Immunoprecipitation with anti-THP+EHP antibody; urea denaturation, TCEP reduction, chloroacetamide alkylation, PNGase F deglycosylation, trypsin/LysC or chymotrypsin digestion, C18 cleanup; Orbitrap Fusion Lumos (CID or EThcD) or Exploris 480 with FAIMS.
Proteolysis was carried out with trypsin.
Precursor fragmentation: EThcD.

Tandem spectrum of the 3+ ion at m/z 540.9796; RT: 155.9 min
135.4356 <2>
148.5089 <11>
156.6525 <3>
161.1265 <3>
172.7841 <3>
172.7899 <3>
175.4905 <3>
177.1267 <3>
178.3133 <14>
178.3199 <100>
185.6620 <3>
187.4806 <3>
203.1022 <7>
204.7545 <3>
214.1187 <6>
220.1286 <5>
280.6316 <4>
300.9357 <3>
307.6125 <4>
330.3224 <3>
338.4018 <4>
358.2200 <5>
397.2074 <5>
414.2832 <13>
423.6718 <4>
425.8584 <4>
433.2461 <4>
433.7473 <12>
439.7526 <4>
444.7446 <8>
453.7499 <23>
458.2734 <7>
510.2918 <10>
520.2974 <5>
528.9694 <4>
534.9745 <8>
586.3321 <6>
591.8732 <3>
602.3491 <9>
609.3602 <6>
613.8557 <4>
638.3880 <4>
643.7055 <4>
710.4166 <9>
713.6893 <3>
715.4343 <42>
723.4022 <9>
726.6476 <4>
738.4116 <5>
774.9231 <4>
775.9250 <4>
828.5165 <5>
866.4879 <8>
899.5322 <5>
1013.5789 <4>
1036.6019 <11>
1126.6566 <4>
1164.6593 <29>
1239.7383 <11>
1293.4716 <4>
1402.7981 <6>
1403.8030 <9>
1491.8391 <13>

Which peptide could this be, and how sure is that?
TTYILNSILQDVIK
Confidence in the match: 0.99
Other possibilities: none in contention

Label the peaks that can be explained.
b2	203.1022
c2	220.1286
y6++	358.2200
z4	458.2734
precursor-H2O+++	534.9745
z5	586.3321
y5	602.3491
c5	609.3602
y6	715.4343
c6	723.4022
y7	828.5165
z8	899.5322
z9	1013.5789
c9	1036.6019
z10	1126.6566
c10	1164.6593
z11	1239.7383
z12	1402.7981
z12+H	1403.8030
c13	1491.8391

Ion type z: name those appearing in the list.
z4, z5, z8, z9, z10, z11 and z12.

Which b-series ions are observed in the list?
b2.

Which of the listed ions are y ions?
y5, y6 and y7.

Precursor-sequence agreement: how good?
The computed m/z is 540.9784; the error is therefore +2.2 ppm.